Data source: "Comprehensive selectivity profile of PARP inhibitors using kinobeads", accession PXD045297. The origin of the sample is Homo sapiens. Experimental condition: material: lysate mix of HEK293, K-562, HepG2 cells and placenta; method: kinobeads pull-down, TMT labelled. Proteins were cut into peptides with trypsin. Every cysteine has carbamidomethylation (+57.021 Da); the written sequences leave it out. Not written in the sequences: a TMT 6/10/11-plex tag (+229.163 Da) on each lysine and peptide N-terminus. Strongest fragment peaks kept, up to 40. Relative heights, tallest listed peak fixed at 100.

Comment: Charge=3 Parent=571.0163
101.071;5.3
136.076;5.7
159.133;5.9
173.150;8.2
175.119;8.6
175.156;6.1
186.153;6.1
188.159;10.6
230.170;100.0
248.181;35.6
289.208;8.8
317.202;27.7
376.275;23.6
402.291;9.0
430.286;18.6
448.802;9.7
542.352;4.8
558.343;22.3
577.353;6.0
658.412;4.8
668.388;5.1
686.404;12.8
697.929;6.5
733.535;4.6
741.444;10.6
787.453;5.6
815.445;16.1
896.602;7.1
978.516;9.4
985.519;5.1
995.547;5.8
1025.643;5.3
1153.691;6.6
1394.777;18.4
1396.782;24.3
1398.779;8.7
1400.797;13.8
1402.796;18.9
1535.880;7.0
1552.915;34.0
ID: SLQQEYKK (99%)
Precursor mass error: -0.8 ppm | From protein: Focal adhesion kinase 1 (PTK2, Q05397) | Location: 1011-1018 | Protein's organism: Homo sapiens | Specificity: one end was not made by the enzyme | Residues the ladder does not order: none
Fragment annotation: Q immonium = 101.071, Y immonium = 136.076, whole tag = 230.170, a1 = 289.208, b1 = 317.202, y1 = 376.275, a2 = 402.291, b2 = 430.286, y3(2+) = 448.802, b3 = 558.343, y5(2+) = 577.353, a4 = 658.412, b7(2+) = 668.388, b4 = 686.404, y7(2+) = 697.929, y2 = 733.535, a5 = 787.453, b5 = 815.445, y3 = 896.602, b6 = 978.516, y4 = 1025.643, y5 = 1153.691